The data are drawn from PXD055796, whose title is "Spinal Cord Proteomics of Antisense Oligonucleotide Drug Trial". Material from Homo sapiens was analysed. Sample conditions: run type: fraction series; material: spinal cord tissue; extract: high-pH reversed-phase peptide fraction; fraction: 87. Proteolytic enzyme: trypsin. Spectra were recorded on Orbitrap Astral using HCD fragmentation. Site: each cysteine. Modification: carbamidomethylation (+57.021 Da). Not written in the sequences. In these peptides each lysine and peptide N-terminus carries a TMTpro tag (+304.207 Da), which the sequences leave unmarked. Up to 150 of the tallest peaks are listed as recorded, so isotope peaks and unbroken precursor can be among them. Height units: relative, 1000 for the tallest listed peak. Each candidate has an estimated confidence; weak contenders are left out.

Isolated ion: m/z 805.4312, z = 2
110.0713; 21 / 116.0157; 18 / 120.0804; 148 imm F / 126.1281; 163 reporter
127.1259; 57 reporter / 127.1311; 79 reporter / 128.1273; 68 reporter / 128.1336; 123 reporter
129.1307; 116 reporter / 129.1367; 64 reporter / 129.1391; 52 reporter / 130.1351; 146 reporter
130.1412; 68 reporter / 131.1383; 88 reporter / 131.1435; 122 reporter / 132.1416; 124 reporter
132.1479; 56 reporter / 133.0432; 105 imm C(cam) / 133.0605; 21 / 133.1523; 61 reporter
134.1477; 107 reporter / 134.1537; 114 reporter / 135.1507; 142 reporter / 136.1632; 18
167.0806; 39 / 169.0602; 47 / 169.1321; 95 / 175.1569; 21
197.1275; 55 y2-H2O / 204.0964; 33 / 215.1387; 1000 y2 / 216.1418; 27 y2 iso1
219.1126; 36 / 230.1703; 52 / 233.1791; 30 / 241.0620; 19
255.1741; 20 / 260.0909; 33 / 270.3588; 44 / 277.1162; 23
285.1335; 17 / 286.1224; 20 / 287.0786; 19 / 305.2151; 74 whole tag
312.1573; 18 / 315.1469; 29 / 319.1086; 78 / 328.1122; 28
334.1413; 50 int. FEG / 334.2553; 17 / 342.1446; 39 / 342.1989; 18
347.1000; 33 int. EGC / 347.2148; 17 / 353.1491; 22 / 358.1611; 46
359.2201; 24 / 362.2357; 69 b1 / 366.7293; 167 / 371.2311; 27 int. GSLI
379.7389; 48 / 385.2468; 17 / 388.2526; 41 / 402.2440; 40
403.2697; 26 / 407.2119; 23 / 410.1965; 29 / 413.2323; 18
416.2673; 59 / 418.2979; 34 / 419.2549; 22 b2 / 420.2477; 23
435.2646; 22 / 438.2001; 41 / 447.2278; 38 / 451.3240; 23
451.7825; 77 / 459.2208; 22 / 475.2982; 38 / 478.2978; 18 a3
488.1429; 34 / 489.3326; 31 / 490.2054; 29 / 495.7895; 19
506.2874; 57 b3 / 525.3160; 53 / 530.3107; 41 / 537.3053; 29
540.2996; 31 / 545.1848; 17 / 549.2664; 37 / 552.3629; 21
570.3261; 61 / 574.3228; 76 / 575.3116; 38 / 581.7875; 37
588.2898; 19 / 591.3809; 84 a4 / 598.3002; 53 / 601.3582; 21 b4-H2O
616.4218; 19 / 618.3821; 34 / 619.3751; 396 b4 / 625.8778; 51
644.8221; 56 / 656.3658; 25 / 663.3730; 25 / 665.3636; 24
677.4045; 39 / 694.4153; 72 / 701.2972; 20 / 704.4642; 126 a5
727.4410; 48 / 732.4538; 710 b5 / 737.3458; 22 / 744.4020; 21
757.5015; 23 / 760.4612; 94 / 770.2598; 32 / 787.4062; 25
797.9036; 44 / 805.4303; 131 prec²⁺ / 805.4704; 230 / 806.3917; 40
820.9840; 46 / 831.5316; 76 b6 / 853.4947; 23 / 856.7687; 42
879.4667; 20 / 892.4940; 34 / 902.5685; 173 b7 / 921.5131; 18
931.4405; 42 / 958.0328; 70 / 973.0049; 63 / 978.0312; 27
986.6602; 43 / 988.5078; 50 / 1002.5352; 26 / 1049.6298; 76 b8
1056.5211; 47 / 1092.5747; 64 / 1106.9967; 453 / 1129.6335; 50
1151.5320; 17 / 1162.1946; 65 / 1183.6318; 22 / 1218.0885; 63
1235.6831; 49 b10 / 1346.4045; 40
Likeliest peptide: GGSLIVAFEGCPV (near certain, 99%)
Monoisotopic mass: 1608.8506 Da
Matched intensity: 53%
Bond coverage: 10 of 12
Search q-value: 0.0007
Source protein: Destrin (DSTN, P60981)
Species: Homo sapiens
Neutral mass: 1608.848 Da
Stretches of unproven order: E9-G10, P12-V13